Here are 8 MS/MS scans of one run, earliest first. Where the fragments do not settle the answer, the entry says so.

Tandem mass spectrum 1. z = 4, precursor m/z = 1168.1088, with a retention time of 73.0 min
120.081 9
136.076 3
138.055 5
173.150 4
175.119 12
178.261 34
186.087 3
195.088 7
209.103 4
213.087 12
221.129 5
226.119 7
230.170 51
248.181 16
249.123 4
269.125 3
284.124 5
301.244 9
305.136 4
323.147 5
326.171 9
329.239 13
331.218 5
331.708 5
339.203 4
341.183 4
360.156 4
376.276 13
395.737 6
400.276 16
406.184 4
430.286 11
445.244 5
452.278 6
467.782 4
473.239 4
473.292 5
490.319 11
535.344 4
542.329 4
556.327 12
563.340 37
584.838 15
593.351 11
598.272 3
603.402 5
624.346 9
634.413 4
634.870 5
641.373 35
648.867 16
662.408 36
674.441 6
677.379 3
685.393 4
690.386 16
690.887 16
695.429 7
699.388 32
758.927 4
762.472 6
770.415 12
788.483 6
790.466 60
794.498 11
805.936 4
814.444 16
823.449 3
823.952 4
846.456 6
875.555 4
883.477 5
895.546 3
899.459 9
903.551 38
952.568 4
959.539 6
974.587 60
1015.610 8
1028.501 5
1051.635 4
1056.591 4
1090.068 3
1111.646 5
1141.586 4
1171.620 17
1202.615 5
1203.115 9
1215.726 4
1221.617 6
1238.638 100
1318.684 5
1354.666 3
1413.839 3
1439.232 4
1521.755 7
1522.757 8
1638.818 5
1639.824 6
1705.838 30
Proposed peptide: [TMT6plex]-VAYVQLAHGQTFTFPDLFPEK[TMT6plex]DPSPADPLEEEPQLQR at M+1
How sure: 99%
Elemental formula: C208[13C]8H325N49[15N]2O64
Matched intensity: 73%
Backbone bonds with an ion: 22 of 36
Residues whose order the peaks leave open: F12-T13, F14-F18, P19-D22, P23-S24, P25-D27, P33-Q36
Identified fragments:
mz,ion
175.12,y1
641.37,y5
770.42,y6
899.46,y7
1028.50,y8
1141.59,y9
1238.64,y10
1521.76,y13
1705.84,y15
1202.62,y19++
329.24,b1
400.28,b2
563.34,b3
662.41,b4
790.47,b5
903.55,b6
974.59,b7
1111.65,b8
556.33,b8++
584.84,b9++
648.87,b10++
699.39,b11++
823.45,b13++
624.35,y5-NH3
1221.62,y10-NH3
690.39,b11-H2O++
814.44,b13-H2O++
301.24,a1
535.34,a3
634.41,a4
762.47,a5
875.56,a6
186.09,int. GQ
195.09,int. HG
209.10,int. AH
213.09,int. PD
221.13,int. TF-CO
226.12,int. PQ
249.12,int. TF
284.12,int. PAD
323.15,int. HGQ
326.17,int. PDL
339.20,int. PQL
360.16,int. FPD
473.24,int. FPDL
473.29,int. K[TMT6plex]D
598.27,int. PLEEE
883.48,int. PEK[TMT6plex]DPS
120.08,imm. F
136.08,imm. Y
230.17,cleaved tag
690.89,b11-H2O++ isotope
823.95,b13++ isotope
1203.12,y19++ isotope
1522.76,y13 isotope

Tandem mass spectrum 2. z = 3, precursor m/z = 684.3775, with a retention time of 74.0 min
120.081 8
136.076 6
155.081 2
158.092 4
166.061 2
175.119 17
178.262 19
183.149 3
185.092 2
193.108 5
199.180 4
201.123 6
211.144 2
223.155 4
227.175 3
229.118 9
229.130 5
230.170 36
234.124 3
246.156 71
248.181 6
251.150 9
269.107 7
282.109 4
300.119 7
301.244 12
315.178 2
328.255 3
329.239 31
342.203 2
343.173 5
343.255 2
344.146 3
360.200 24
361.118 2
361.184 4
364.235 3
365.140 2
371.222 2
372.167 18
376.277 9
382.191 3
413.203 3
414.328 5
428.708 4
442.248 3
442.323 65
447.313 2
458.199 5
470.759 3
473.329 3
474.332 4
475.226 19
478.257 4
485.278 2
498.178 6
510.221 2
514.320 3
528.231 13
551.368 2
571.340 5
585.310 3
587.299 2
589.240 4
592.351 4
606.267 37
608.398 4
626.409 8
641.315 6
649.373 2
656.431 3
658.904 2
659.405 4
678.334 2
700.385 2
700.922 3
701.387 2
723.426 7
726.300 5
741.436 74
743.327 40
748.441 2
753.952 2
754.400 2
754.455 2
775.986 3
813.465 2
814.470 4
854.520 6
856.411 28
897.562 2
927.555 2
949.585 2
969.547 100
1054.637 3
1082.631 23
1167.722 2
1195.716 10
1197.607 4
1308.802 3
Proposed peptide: [TMT6plex]-VLPSDLDLLLHMNN[Deamidated]AR
How sure: 60%
Could also be: [TMT6plex]-VLPSDLDLLLHMN[Deamidated]NAR, probability 40%
Same sequence; the site is what is uncertain.
Identified fragments for the leading candidate:
mz,ion
175.12,y1
246.16,y2
361.18,y3
475.23,y4
606.27,y5
743.33,y6
372.17,y6++
856.41,y7
428.71,y7++
1197.61,y10
329.24,b1
442.32,b2
626.41,b4
741.44,b5
854.52,b6
969.55,b7
1082.63,b8
1195.72,b9
1308.80,b10
158.09,y1-NH3
229.13,y2-NH3
343.17,y3-H2O
458.20,y4-NH3
589.24,y5-NH3
726.30,y6-NH3
608.40,b4-H2O
301.24,a1
414.33,a2
1054.64,a8
1167.72,a9
183.15,int. LP-CO
185.09,int. PS
199.18,int. LL-CO
201.12,int. DL-CO
211.14,int. LP
223.16,int. LH-CO
227.18,int. LL
229.12,int. DL
251.15,int. LH
269.11,int. HM
282.11,int. PSD-H2O
300.12,int. PSD
342.20,int. LDL
344.15,int. DLD
361.12,int. MNN[Deamidated]
364.24,int. LLH
382.19,int. LHM
413.20,int. LPSD
498.18,int. HMNN[Deamidated]
528.23,int. PSDLD
641.32,int. PSDLDL
230.17,cleaved tag

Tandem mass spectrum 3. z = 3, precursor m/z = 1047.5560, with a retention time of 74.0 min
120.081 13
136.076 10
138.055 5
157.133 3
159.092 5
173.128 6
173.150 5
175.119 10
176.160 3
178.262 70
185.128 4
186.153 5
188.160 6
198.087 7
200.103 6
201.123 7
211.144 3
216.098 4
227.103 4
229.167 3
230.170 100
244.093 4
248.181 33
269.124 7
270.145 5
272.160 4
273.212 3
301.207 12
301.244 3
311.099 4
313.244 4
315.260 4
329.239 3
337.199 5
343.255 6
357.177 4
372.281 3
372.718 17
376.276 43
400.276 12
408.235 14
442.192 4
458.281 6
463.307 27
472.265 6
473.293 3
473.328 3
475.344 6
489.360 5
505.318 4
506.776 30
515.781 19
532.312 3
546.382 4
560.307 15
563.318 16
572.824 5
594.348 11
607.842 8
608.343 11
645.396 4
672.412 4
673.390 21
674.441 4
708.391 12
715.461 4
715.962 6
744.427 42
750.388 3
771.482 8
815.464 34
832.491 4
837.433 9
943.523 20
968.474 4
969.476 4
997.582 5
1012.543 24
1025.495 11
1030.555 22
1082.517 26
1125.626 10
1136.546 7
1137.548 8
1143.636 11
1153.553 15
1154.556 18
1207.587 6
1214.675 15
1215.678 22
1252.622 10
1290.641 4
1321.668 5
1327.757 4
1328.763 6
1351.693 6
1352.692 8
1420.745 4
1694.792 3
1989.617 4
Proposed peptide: [TMT6plex]-AVC[Carbamidomethyl]LAAQSIAIGDSSIVVAGGMENMSK[TMT6plex] at M+3
How sure: 99%
Elemental formula: C127[13C]8H231N33[15N]2O43S3
Matched intensity: 54%
Backbone bonds with an ion: 22 of 26
Residues whose order the peaks leave open: G12-I16
Identified fragments:
mz,ion
376.28,y1
463.31,y2
594.35,y3
708.39,y4
837.43,y5
968.47,y6
1025.50,y7
1082.52,y8
1153.55,y9
1252.62,y10
1351.69,y11
301.21,b1
400.28,b2
560.31,b3
673.39,b4
744.43,b5
815.46,b6
943.52,b7
1030.56,b8
1143.64,b9
1214.68,b10
1327.76,b11
1012.54,b8-H2O
1125.63,b9-H2O
273.21,a1
372.28,a2
532.31,a3
645.40,a4
272.16,int. SIA
357.18,int. AIGD
230.17,cleaved tag
969.48,y6 isotope
1154.56,y9 isotope
1215.68,b10 isotope
1328.76,b11 isotope
1352.69,y11 isotope

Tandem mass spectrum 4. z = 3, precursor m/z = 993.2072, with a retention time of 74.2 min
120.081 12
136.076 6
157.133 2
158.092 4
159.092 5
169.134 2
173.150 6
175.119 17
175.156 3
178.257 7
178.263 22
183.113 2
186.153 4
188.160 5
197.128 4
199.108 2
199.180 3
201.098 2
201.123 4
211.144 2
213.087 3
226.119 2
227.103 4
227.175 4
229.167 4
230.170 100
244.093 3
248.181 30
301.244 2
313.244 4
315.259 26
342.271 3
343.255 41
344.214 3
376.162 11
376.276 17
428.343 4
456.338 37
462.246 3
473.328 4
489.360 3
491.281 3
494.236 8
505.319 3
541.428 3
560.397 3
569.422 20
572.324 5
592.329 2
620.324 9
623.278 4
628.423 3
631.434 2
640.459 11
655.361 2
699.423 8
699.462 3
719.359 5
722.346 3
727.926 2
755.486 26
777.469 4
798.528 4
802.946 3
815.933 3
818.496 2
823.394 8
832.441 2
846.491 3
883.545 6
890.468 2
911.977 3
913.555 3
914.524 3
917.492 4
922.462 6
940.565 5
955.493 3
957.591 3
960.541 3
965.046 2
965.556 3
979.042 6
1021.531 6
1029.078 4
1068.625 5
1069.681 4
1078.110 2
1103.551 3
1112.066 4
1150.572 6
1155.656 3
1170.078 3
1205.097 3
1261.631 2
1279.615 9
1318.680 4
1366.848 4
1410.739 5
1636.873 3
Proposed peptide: [TMT6plex]-ILLADQGQSWK[TMT6plex]EEVVTVETW[Dioxidation]R
How sure: 90%
Elemental formula: C128[13C]8H215N31[15N]2O41
Matched intensity: 60%
Backbone bonds with an ion: 19 of 20
Residues whose order the peaks leave open: T19-W20
Identified fragments:
mz,ion
175.12,y1
494.24,y3
623.28,y4
722.35,y5
823.39,y6
922.46,y7
1021.53,y8
1150.57,y9
1279.62,y10
1636.87,y11
911.98,y12++
955.49,y13++
1112.07,y16++
1205.10,y18++
1261.63,y19++
343.26,b1
456.34,b2
569.42,b3
640.46,b4
755.49,b5
883.55,b6
940.57,b7
1068.63,b8
1155.66,b9
914.52,b12++
979.04,b13++
1078.11,b15++
158.09,y1-NH3
376.16,y2-NH3
1103.55,y16-NH3++
315.26,a1
428.34,a2
541.43,a3
183.11,int. VT-H2O
199.18,int. LL-CO
201.12,int. VT
227.18,int. LL
244.09,int. DQ
159.09,imm. W
230.17,cleaved tag

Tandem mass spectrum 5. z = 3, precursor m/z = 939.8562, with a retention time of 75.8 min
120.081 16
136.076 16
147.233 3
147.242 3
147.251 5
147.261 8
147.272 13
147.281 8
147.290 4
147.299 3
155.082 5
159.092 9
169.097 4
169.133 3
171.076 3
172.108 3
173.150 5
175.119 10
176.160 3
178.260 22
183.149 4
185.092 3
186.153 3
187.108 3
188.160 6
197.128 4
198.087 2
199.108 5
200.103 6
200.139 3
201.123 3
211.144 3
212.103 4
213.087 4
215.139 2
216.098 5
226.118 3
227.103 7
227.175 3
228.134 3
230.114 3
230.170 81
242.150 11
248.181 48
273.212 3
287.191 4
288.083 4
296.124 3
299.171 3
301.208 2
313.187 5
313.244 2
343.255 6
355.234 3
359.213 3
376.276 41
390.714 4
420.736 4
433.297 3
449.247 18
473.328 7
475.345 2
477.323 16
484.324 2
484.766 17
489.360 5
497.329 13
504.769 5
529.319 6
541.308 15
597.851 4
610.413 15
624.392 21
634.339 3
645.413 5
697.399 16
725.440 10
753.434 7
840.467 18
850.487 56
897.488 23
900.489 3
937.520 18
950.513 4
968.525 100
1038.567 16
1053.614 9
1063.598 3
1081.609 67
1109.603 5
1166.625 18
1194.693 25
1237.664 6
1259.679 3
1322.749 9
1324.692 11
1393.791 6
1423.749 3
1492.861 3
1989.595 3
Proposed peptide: [TMT6plex]-GPLLDDGALLQAVSAGATSPEFTK[TMT6plex] at M+1
How sure: 99%
Elemental formula: C120[13C]8H208N28[15N]2O40
Matched intensity: 67%
Backbone bonds with an ion: 22 of 23
Residues whose order the peaks leave open: P2-L3
Identified fragments:
mz,ion
376.28,y1
477.32,y2
624.39,y3
753.43,y4
850.49,y5
937.52,y6
1038.57,y7
1109.60,y8
1166.63,y9
1237.66,y10
1324.69,y11
287.19,b1
497.33,b3
610.41,b4
725.44,b5
840.47,b6
897.49,b7
968.53,b8
1081.61,b9
1194.69,b10
1322.75,b11
1393.79,b12
1492.86,b13
950.51,b8-H2O
1063.60,b9-H2O
1053.61,a9
169.10,int. VS-H2O
172.11,int. QA-CO
183.15,int. PL-CO
185.09,int. SP
187.11,int. VS
198.09,int. SAG-H2O
199.11,int. PE-CO
200.10,int. QA
211.14,int. PL
212.10,int. GAT-H2O
216.10,int. SAG
227.10,int. PE
227.18,int. LL
230.11,int. GAT
242.15,int. LQ
288.08,int. DDG
299.17,int. QAV
313.19,int. LQA
355.23,int. LLQ
120.08,imm. F
230.17,cleaved tag

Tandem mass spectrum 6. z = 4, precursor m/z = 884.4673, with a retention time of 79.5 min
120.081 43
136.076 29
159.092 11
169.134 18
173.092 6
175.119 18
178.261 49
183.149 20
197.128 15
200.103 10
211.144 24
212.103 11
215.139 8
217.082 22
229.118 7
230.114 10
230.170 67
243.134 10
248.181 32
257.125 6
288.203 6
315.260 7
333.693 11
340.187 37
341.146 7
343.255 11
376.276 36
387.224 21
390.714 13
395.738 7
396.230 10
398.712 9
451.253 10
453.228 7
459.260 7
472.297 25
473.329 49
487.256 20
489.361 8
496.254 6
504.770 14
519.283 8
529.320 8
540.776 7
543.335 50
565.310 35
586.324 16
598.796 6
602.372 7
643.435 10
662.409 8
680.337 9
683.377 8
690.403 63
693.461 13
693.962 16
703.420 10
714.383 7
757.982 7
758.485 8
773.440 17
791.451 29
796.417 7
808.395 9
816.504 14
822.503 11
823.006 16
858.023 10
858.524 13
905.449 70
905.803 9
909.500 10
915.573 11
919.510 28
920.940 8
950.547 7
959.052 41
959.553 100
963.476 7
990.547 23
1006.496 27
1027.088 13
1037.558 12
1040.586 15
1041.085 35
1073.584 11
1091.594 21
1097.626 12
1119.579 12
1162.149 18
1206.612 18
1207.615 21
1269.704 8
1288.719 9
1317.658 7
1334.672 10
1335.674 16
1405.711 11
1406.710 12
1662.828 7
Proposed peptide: [TMT6plex]-LEAFTQATPVPLEFVQQAQSLTPQDYNLR at M+1
How sure: 80%
Identified fragments:
mz,ion
175.12,y1
288.20,y2
565.31,y4
680.34,y5
808.40,y6
905.45,y7
453.23,y7++
1006.50,y8
1119.58,y9
1206.61,y10
1334.67,y11
1405.71,y12
343.26,b1
472.30,b2
543.34,b3
690.40,b4
791.45,b5
919.51,b6
990.55,b7
1091.59,b8
773.44,b5-H2O
1073.58,b8-H2O
1269.70,b10-H2O
315.26,a1
662.41,a4
340.19,int. PLE
341.15,int. PQD
487.26,int. PLEF
586.32,int. PLEFV
683.38,int. PVPLEF
714.38,int. PLEFVQ
120.08,imm. F
136.08,imm. Y
230.17,cleaved tag
1207.62,y10 isotope
1335.67,y11 isotope
1406.71,y12 isotope

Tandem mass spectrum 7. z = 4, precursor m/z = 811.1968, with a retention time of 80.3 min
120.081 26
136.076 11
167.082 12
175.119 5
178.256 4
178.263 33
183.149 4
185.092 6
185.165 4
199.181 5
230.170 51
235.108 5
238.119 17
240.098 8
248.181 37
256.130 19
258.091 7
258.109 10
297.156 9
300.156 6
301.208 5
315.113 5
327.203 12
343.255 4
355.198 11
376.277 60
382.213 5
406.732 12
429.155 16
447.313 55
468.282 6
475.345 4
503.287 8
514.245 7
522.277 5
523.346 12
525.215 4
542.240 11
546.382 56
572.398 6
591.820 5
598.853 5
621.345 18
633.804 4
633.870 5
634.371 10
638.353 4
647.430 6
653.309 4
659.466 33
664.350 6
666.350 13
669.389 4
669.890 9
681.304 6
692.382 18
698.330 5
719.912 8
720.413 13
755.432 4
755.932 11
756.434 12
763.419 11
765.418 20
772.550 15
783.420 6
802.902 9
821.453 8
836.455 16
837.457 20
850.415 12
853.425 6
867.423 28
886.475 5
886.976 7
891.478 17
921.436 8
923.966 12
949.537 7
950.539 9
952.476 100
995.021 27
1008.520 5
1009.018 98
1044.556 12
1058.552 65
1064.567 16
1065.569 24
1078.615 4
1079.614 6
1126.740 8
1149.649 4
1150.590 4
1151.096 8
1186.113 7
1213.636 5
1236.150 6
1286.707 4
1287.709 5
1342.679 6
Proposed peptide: [TMT6plex]-EYVAAQLGQ[Deamidated]LPAQLLEHAVNENVFK[TMT6plex] at M+1
How sure: 40%
Could also be: [TMT6plex]-EYVAAQLGQLPAQ[Deamidated]LLEHAVNENVFK[TMT6plex] at M+1, probability 40%; [TMT6plex]-EYVAAQLGQLPAQLLEHAVNENVFK[TMT6plex] at M+2, probability 5%
Deamidation and a 13C precursor both add about 1 Da.
Identified fragments for the leading candidate:
mz,ion
376.28,y1
523.35,y2
1078.62,y7
1149.65,y8
1286.71,y9
522.28,b2
621.35,b3
692.38,b4
763.42,b5
891.48,b6
1044.56,b8-NH3
120.08,imm. F
136.08,imm. Y
230.17,cleaved tag
1079.61,y7 isotope
1287.71,y9 isotope

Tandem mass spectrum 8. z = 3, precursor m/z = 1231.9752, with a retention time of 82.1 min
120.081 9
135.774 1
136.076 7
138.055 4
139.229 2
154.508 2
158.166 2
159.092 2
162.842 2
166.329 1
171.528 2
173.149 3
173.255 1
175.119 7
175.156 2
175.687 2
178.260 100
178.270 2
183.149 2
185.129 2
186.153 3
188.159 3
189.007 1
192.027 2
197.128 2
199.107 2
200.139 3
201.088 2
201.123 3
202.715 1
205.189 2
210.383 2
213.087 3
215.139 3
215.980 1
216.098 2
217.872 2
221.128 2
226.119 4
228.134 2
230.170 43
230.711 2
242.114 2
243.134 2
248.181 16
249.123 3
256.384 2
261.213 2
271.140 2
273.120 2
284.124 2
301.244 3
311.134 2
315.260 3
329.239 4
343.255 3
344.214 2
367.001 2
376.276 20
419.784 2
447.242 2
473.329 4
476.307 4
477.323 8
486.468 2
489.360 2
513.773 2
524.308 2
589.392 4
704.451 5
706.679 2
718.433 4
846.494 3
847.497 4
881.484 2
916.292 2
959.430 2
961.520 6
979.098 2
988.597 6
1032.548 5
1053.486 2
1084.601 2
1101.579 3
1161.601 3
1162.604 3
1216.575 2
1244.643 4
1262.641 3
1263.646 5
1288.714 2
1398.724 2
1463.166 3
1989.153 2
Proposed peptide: [TMT6plex]-VFIEGADAETFSEGEMVTFINWGNINITK[TMT6plex] at M+3
How sure: 90%
Elemental formula: C162[13C]8H258N36[15N]2O51S
Matched intensity: 35%
Backbone bonds with an ion: 14 of 28
Residues whose order the peaks leave open: G5-A6, F11-I20, N21-W22, G23-I25, N26-I27
Identified fragments:
mz,ion
376.28,y1
477.32,y2
704.45,y4
988.60,y7
1288.71,y9
329.24,b1
476.31,b2
589.39,b3
718.43,b4
846.49,b6
961.52,b7
1032.55,b8
1161.60,b9
1262.64,b10
344.21,y4-NH3++
1244.64,b10-H2O
301.24,a1
120.08,imm. F
159.09,imm. W
230.17,cleaved tag
847.50,b6 isotope
1162.60,b9 isotope
1263.65,b10 isotope

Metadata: The sample is from Cricetulus griseus. Recorded for this sample: tmt channels: CHO-K1-IgG cells, CHL-YN-IgG cells, lung tissue (triplicates); fraction: 12. Protease for the digest: trypsin. Acquired on Orbitrap Fusion Lumos with HCD.